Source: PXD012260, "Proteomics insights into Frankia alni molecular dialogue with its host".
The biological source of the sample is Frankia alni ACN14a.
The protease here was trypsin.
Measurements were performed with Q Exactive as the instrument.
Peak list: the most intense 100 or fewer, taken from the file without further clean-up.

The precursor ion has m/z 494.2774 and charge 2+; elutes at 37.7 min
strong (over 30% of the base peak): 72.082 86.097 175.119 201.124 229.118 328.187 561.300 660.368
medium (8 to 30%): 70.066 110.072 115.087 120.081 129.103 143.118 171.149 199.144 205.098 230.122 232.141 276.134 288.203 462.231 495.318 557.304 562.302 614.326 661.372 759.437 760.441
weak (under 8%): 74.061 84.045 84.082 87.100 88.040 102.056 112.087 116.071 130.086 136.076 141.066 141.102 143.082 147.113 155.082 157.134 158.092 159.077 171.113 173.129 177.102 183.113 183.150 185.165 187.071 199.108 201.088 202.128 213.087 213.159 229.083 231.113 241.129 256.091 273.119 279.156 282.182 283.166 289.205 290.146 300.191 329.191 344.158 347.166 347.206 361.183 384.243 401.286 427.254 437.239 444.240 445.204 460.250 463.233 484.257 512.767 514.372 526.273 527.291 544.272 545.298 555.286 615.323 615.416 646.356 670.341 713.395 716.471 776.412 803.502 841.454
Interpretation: DLVVVTADR (99%)
Molecular formula: C42H74N12O15
Calculated mass: 986.5397 Da
Precursor mass error: +0.6 ppm
Intensity explained: 65%
Source protein: Methyltransferase (FRAAL6820, Q0RAU7)
Location: 184-192
Observed mass: 986.540 Da
Annotated peaks:
72.08: imm V
74.06: imm T
86.10: imm L/I
87.10: imm L/I M+1
88.04: a1
112.09: imm R-NH3
158.09: y1-NH3
159.08: int. AD-CO
171.15: int. VV-CO
175.12: y1
185.17: int. LV-CO
187.07: int. AD
199.14: int. VV
201.12: a2
202.13: a2 M+1
213.16: int. LV
229.12: b2
230.12: b2 M+1
273.12: y2-NH3
290.15: y2
300.19: a3
328.19: b3
329.19: b3 M+1
344.16: y3-NH3
361.18: y3
427.25: b4
445.20: y4-NH3
462.23: y4
463.23: y4 M+1
544.27: y5-NH3
561.30: y5
562.30: y5 M+1
660.37: y6
661.37: y6 M+1
759.44: y7
760.44: y7 M+1
Probably mixed in: FGAVGPLDGR (2+, m/z 494.76): b2 205.10, y2 232.14, b3 276.13, y3 347.17, y4 460.25, y5 557.30, y6 614.33, y7 713.40, y9 841.45